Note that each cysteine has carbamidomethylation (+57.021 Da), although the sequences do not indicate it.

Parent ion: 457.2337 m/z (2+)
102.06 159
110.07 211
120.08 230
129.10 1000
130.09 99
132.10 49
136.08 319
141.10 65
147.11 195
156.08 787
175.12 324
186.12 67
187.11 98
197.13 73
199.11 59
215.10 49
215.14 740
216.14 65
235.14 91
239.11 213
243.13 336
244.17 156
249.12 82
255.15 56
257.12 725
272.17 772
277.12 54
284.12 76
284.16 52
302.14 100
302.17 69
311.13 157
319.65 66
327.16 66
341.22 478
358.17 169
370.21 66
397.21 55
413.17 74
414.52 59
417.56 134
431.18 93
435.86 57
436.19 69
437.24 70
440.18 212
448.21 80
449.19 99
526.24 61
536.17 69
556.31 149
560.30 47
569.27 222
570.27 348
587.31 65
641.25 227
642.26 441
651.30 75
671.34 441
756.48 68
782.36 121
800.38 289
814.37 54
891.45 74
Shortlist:
- LEDVSITH (confidence 0.99)
Theoretical neutral mass: 912.4553 Da
Precursor error: -2.6 ppm
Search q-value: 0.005
From protein: Prohibitin-1 (PHB1, P40961)
Position in protein: 167-174
Peptide ends: one end was not made by the enzyme
Matched peaks: immonium E = 102.06, immonium H = 110.07, y1 = 156.08, a2 = 215.14, y2-H2O = 239.11, b2 = 243.13, y2 = 257.12, int DVS-H2O = 284.12, int SIT-H2O = 284.16, int DVS = 302.14, int SIT = 302.17, y6-H2O²⁺ = 327.16, b3 = 358.17, y3 = 370.21, y5 = 556.31, y6 = 671.34, y7-H2O = 782.36, y7 = 800.38

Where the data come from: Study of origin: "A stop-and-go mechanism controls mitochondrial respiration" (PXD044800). The specimen is from Saccharomyces cerevisiae. Experimental condition: material: mitochondria. For digestion, trypsin was used. These spectra were measured on Orbitrap Exploris 480.